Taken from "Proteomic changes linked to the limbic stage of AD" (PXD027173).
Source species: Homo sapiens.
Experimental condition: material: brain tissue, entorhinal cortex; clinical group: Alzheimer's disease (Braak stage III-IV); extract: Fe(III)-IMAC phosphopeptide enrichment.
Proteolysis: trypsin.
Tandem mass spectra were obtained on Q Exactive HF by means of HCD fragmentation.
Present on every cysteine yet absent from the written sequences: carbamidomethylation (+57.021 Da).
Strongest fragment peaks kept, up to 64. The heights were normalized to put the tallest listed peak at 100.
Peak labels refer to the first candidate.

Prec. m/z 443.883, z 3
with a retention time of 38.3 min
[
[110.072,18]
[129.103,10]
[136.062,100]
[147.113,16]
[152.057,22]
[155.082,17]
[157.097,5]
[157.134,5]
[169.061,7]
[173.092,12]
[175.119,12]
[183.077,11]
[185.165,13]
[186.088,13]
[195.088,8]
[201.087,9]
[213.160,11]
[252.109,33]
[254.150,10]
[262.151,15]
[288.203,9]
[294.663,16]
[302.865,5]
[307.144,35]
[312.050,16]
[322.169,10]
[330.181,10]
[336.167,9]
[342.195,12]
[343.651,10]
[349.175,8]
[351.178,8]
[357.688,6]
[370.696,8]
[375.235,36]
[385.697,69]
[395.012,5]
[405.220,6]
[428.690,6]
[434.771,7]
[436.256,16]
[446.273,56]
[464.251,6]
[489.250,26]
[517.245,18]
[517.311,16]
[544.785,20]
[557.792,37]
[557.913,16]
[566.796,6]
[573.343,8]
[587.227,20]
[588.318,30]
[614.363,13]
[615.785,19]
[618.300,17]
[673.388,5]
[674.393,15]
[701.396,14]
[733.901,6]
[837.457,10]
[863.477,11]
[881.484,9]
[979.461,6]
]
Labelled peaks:
Imm-H 110.072
a2 129.103
b2 157.097
y1 175.119
internal GGH 252.109
y2 262.151
internal HPT 336.167
y7-H3PO4(2+) 342.195
b4 351.178
y3 375.235
y4 446.273
y5 517.311
y12-H3PO4(2+) 566.796
y6 614.363
y12(2+) 615.785
b7-H3PO4 618.300
y9-H3PO4 881.484
y9 979.461
Likeliest peptide: VGGHPTS[Phospho]PAALSR [likely, 75%] / VGGHPT[Phospho]SPAALSR [long shot, 20%]
These differ only in where the modification sits.
Protein: Dapper homolog 3 (DACT3, Q96B18)
Protein positions: 310-322
Taxon: Homo sapiens